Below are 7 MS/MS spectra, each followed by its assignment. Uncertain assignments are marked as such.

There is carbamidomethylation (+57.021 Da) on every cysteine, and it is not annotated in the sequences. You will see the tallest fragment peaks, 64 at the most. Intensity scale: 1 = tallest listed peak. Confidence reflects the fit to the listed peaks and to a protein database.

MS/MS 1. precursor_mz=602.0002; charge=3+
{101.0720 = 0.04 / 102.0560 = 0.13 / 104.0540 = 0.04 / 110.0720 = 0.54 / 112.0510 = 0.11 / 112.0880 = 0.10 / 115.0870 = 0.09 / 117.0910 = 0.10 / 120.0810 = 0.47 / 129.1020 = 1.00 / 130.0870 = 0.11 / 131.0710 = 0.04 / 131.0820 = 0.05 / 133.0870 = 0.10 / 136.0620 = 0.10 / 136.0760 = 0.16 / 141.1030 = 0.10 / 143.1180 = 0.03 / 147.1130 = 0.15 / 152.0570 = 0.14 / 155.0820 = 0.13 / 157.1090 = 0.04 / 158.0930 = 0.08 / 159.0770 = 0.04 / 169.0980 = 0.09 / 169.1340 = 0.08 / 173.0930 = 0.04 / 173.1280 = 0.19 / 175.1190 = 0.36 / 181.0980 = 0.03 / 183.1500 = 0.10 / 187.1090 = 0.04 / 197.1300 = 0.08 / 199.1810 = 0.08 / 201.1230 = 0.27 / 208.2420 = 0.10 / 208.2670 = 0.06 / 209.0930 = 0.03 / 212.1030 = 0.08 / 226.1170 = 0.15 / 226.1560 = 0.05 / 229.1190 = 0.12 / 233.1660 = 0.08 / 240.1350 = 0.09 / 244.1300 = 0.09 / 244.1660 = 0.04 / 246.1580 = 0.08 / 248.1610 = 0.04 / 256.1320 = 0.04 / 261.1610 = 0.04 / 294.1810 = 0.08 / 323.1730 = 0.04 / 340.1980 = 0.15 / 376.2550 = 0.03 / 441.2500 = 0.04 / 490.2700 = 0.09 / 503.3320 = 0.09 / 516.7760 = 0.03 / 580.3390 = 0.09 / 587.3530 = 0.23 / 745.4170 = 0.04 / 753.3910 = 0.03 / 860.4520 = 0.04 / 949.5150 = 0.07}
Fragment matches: 147.11 (y1); 248.16 (y2); 376.26 (y3); 587.35 (y5); 294.18 (y5^2); 745.42 (y7); 860.45 (y8); 490.27 (b4); 129.10 (y1-H2O); 130.09 (y1-NH3); 187.11 (a2); 120.08 (Imm-F)
Leading candidate: VDKFLIDLDGTPNKTK - 90%
Share of listed intensity explained: 31%
Protein's organism: Neurospora crassa
Measured neutral mass: 1802.979 Da

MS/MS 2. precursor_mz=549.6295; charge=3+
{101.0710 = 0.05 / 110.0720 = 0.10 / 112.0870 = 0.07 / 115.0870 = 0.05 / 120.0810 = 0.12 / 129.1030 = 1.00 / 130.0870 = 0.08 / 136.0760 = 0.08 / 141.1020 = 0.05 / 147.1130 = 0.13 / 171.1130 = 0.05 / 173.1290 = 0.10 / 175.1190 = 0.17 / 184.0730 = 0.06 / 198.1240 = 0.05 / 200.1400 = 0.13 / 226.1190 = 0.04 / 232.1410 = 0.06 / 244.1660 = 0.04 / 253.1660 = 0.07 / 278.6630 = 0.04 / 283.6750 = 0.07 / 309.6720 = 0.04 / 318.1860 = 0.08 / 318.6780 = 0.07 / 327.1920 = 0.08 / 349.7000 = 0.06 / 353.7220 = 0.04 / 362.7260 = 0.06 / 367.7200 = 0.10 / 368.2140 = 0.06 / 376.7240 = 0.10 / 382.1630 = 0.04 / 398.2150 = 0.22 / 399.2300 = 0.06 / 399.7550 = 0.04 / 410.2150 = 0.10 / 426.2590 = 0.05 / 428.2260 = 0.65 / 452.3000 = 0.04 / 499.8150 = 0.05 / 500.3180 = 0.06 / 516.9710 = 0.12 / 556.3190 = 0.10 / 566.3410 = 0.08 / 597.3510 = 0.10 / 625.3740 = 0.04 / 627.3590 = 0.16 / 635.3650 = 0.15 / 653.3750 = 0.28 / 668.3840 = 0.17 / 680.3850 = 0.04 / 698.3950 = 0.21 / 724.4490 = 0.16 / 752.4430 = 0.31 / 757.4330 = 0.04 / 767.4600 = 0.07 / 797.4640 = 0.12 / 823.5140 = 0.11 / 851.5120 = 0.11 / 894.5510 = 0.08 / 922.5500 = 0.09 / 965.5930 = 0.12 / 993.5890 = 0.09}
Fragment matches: 175.12 (y1); 566.34 (b5); 283.68 (b5^2); 653.38 (b6); 327.19 (b6^2); 752.44 (b7); 376.72 (b7^2); 851.51 (b8); 426.26 (b8^2); 922.55 (b9); 993.59 (b10); 428.23 (y4-H3PO4); 556.32 (y5-H3PO4); 278.66 (y5-H3PO4^2); 627.36 (y6-H3PO4); 698.40 (y7-H3PO4); 349.70 (y7-H3PO4^2); 797.46 (y8-H3PO4); 253.17 (b2-NH3); 635.37 (b6-H2O); 318.19 (b6-H2O^2); 318.68 (b6-NH3^2); 367.72 (b7-H2O^2); 368.21 (b7-NH3^2); 724.45 (a7); 823.51 (a8); 894.55 (a9); 965.59 (a10); 516.97 (precursor-H3PO4^3); 171.11 (int. VA); 198.12 (int. PQ-CO); 200.14 (int. AK); 226.12 (int. PQ); 101.07 (Imm-Q); 112.09 (Imm-R-NH3)
Leading candidate: IRAPQSVVAAKPS(ph)SR - 55% or IRAPQSVVAAKPSS(ph)R - 45%
Localization is not certain.
Protein's organism: Neurospora crassa
Measured neutral mass: 1645.867 Da

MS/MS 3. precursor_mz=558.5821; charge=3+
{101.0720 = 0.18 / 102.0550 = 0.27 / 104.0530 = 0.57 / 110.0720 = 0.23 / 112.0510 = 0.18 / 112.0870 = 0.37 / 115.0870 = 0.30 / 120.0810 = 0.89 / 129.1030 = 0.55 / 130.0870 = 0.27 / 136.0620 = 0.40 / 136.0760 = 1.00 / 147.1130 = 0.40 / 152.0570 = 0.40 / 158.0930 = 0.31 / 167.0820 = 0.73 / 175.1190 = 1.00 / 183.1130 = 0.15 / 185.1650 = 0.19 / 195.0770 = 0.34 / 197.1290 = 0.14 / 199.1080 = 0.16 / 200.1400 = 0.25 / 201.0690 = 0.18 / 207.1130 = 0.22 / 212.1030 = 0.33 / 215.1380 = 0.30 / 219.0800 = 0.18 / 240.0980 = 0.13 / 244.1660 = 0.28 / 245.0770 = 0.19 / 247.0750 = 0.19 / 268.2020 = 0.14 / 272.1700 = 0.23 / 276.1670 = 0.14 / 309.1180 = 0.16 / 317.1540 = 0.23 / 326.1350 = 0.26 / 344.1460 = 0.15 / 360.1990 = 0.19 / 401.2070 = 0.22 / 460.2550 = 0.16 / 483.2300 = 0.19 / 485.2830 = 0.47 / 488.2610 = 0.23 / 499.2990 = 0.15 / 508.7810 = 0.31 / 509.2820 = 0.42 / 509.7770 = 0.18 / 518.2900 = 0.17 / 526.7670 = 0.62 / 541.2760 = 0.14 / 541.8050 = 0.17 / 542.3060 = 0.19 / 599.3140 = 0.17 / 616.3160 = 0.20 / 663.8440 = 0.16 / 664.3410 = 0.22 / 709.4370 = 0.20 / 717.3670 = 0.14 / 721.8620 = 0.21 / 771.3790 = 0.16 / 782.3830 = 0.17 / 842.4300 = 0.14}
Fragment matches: 175.12 (y1); 360.20 (y3); 488.26 (y4); 616.32 (y5); 717.37 (y6); 158.09 (y1-NH3); 541.28 (y10-H3PO4^2); 207.11 (a2); 101.07 (Imm-Q); 112.09 (Imm-R-NH3); 120.08 (Imm-F); 136.08 (Imm-Y)
Leading candidate: FSYPS(ph)PPTTQQQGR - 75% or FSYPSPPT(ph)TQQQGR - 5%
Localization is not certain.
Measured neutral mass: 1672.724 Da

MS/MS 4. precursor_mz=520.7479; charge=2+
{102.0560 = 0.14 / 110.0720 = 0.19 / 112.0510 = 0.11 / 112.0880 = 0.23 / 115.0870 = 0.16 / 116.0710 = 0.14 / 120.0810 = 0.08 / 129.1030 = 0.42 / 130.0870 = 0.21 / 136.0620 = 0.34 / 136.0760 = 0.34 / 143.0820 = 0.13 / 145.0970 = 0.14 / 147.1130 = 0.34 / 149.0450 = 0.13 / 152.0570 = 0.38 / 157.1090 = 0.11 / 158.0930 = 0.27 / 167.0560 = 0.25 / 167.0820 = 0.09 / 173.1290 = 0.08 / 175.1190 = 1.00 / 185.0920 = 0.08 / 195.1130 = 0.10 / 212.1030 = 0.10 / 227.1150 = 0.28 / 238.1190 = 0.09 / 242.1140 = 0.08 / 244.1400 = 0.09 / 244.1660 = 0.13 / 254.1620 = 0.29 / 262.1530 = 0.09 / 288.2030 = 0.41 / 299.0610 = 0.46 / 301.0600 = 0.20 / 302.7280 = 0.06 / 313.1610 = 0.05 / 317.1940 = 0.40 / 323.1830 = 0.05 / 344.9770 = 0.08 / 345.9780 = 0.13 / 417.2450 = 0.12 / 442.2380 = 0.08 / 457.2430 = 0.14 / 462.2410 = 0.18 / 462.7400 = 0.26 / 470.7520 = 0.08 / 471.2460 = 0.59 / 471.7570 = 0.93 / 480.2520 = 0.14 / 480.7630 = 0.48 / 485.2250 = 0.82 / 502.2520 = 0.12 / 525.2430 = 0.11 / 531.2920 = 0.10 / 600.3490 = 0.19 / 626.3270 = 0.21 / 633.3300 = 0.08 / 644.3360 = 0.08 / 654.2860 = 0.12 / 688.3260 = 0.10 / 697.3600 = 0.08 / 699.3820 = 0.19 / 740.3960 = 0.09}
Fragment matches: 175.12 (y1); 317.19 (y3); 531.29 (y5); 244.14 (b2); 157.11 (y1-H2O); 158.09 (y1-NH3); 699.38 (y7-H3PO4); 227.12 (b2-NH3); 313.16 (b3-H3PO4); 626.33 (b6-H3PO4); 697.36 (b7-H3PO4); 471.76 (precursor-H3PO4^2); 112.09 (Imm-R-NH3)
Leading candidate: SRS(ph)VVDAAR - 99%
Share of listed intensity explained: 29%
Protein's organism: Neurospora crassa
Measured neutral mass: 1039.481 Da

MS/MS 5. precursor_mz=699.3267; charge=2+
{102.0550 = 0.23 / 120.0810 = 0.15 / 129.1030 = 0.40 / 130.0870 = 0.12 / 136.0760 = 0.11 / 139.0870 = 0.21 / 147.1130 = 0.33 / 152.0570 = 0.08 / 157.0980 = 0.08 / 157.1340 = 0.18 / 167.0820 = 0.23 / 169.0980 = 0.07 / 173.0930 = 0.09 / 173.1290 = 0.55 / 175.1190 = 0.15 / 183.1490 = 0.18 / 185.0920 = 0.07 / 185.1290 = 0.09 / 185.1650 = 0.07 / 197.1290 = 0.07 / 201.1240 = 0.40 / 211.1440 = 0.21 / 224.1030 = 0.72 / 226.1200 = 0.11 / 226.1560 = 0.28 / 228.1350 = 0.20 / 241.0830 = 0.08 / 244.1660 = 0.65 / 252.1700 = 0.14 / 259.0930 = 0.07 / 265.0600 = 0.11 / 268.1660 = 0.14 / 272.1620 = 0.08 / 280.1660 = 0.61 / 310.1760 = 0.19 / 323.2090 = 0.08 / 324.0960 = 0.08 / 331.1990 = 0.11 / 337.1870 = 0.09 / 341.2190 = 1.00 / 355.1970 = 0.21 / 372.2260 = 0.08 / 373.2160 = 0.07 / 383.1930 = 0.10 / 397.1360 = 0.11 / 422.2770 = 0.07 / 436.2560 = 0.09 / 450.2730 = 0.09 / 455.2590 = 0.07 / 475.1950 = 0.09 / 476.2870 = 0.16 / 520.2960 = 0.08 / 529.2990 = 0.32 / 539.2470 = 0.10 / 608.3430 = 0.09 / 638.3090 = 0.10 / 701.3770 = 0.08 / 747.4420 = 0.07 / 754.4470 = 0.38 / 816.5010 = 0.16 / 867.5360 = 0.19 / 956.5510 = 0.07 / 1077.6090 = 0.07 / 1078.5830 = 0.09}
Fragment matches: 147.11 (y1); 244.17 (y2); 372.23 (y4); 265.06 (b2); 129.10 (y1-H2O); 130.09 (y1-NH3); 226.16 (y2-H2O); 355.20 (y4-NH3); 167.08 (b2-H3PO4); 224.10 (b3-H3PO4); 226.12 (int. GAP); 120.08 (Imm-F)
Leading candidate: S(ph)PGSGLSNVFGAPK - 85%
Share of listed intensity explained: 29%
Protein's organism: Neurospora crassa
Measured neutral mass: 1396.639 Da

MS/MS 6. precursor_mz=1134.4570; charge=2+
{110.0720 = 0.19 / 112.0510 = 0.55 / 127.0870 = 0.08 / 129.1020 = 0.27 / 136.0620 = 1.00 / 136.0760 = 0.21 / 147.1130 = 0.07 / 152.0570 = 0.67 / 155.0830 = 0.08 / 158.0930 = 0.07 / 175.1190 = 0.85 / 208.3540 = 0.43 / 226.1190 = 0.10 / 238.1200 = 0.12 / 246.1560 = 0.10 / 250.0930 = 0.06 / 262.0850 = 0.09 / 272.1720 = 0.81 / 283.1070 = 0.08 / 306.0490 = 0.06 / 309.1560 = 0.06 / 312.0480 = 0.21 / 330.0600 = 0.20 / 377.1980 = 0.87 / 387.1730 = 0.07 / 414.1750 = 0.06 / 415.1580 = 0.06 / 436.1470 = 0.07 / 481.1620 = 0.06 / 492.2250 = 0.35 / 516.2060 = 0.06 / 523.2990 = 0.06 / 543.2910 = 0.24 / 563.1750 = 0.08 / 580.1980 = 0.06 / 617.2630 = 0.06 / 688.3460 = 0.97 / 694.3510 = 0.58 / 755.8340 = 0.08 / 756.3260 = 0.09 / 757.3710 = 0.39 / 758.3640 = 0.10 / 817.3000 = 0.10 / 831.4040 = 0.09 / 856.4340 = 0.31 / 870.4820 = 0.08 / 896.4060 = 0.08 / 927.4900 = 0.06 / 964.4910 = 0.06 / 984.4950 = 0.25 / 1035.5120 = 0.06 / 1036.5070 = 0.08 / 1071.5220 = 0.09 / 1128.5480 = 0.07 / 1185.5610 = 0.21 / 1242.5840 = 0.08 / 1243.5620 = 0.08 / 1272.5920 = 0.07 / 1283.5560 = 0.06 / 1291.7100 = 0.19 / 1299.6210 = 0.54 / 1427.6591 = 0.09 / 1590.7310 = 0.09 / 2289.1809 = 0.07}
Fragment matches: 175.12 (y1); 246.16 (y2); 377.20 (y3); 492.23 (y4); 688.35 (y6); 1283.56 (y13); 580.20 (b6); 158.09 (y1-NH3); 757.37 (y7-H3PO4); 856.43 (y8-H3PO4); 984.50 (y10-H3PO4); 1071.52 (y11-H3PO4); 1128.55 (y12-H3PO4); 1185.56 (y13-H3PO4); 1242.58 (y14-H3PO4); 1299.62 (y15-H3PO4); 1427.66 (y16-H3PO4); 1590.73 (y17-H3PO4); 415.16 (b5-H2O); 516.21 (b6-CH4SO); 563.18 (b6-NH3); 262.09 (int. NM(ox)); 436.15 (int. SSNM(ox)); 136.08 (Imm-Y)
Leading candidate: GSSSNM(ox)YQGGGGSGAVS(ph)PVDMAR - 99%
Share of listed intensity explained: 45%
Protein's organism: Neurospora crassa
Measured neutral mass: 2266.899 Da

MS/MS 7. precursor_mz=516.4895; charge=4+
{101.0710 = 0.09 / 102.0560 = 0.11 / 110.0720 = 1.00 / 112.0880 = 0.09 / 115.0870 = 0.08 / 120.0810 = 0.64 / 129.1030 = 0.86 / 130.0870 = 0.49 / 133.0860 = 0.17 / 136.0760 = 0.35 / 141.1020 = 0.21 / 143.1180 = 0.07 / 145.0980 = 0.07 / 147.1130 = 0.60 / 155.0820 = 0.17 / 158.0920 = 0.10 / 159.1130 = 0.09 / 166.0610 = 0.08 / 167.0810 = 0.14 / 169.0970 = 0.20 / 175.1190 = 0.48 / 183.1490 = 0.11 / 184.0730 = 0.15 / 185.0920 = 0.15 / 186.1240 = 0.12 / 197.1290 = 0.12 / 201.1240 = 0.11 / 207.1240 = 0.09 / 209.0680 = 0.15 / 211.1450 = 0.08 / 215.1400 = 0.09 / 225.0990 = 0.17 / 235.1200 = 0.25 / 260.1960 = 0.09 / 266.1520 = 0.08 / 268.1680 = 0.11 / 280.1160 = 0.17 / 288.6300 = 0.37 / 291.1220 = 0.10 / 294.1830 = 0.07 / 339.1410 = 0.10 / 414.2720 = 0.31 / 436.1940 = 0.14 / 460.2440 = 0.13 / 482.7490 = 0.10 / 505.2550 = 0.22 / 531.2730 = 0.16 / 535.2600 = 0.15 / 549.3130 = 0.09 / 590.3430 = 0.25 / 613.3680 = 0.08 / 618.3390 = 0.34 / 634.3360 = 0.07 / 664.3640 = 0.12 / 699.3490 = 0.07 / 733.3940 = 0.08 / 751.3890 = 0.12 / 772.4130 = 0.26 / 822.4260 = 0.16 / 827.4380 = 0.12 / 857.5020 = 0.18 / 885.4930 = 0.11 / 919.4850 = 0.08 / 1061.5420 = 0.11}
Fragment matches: 147.11 (y1); 294.18 (y2); 664.36 (y5); 827.44 (y6); 482.75 (y7^2); 1061.54 (y8); 531.27 (y8^2); 225.10 (b2); 339.14 (b3); 129.10 (y1-H2O); 130.09 (y1-NH3); 101.07 (Imm-Q); 102.06 (Imm-E); 110.07 (Imm-H); 120.08 (Imm-F); 136.08 (Imm-Y)
Leading candidate: HSNVS(ph)NPSVPHYLEQFK - 80% or HSNVSNPS(ph)VPHYLEQFK - 20%
Localization is not certain.
Protein's organism: Neurospora crassa
Measured neutral mass: 2061.929 Da

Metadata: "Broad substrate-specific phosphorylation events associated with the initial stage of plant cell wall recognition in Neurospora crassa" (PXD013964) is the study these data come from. Organism of origin: Neurospora crassa. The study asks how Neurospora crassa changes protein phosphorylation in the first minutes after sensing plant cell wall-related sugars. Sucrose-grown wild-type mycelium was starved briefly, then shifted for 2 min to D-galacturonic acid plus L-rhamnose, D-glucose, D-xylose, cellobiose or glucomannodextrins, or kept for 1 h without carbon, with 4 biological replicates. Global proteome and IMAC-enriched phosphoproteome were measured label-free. Digestion enzyme: trypsin. The mass spectrometer was Q Exactive.